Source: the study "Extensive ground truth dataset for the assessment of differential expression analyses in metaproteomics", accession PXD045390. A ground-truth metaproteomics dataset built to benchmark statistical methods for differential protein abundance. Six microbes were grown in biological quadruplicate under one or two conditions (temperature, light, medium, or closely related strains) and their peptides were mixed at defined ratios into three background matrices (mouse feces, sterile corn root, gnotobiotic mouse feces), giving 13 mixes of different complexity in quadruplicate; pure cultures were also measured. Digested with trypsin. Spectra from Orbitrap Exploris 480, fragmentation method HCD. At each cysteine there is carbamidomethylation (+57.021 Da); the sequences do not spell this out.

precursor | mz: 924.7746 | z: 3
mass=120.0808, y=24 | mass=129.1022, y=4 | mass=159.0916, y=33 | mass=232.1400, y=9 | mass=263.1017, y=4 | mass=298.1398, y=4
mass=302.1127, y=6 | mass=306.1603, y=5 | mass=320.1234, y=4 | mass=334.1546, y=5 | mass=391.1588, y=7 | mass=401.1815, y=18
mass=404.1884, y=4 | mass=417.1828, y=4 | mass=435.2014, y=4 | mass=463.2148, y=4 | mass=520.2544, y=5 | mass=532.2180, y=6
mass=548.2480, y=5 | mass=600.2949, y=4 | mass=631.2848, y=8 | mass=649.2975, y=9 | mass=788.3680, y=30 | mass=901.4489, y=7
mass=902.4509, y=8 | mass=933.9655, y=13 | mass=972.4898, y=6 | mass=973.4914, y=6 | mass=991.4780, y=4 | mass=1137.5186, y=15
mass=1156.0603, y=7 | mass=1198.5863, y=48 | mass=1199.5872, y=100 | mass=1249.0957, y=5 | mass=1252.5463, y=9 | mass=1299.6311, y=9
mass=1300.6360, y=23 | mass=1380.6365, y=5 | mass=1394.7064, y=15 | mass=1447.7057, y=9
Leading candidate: AGFDATDLDPYLLKDPEAMAMNFAR (strong, 90%)
Modified residues: none
Molecular formula: C123H186N30O39S2
Explained intensity: 18%
Neutral mass: 2771.302 Da
Peak labels:
mass=120.0808, y=24, label=immonium F | mass=129.1022, y=4, label=n/a | mass=159.0916, y=33, label=n/a | mass=232.1400, y=9, label=n/a | mass=263.1017, y=4, label=n/a | mass=298.1398, y=4, label=n/a
mass=302.1127, y=6, label=n/a | mass=306.1603, y=5, label=n/a | mass=320.1234, y=4, label=n/a | mass=334.1546, y=5, label=n/a | mass=391.1588, y=7, label=b4 | mass=401.1815, y=18, label=n/a
mass=404.1884, y=4, label=n/a | mass=417.1828, y=4, label=n/a | mass=435.2014, y=4, label=n/a | mass=463.2148, y=4, label=n/a | mass=520.2544, y=5, label=n/a | mass=532.2180, y=6, label=n/a
mass=548.2480, y=5, label=n/a | mass=600.2949, y=4, label=n/a | mass=631.2848, y=8, label=n/a | mass=649.2975, y=9, label=n/a | mass=788.3680, y=30, label=n/a | mass=901.4489, y=7, label=n/a
mass=902.4509, y=8, label=n/a | mass=933.9655, y=13, label=y16^2 | mass=972.4898, y=6, label=n/a | mass=973.4914, y=6, label=n/a | mass=991.4780, y=4, label=y17^2 | mass=1137.5186, y=15, label=y10
mass=1156.0603, y=7, label=y20^2 | mass=1198.5863, y=48, label=n/a | mass=1199.5872, y=100, label=n/a | mass=1249.0957, y=5, label=y22^2 | mass=1252.5463, y=9, label=y11 | mass=1299.6311, y=9, label=n/a
mass=1300.6360, y=23, label=n/a | mass=1380.6365, y=5, label=y12 | mass=1394.7064, y=15, label=n/a | mass=1447.7057, y=9, label=n/a
Probable co-eluting peptide: VDWFTPEALPTWGDGR/2 at m/z 923.94, with y2 232.14, b3 401.18, y4 404.19, b4 548.25, b5 649.30, y7 788.37, y8 901.45, y9 972.49, y11 1198.59, y12 1299.63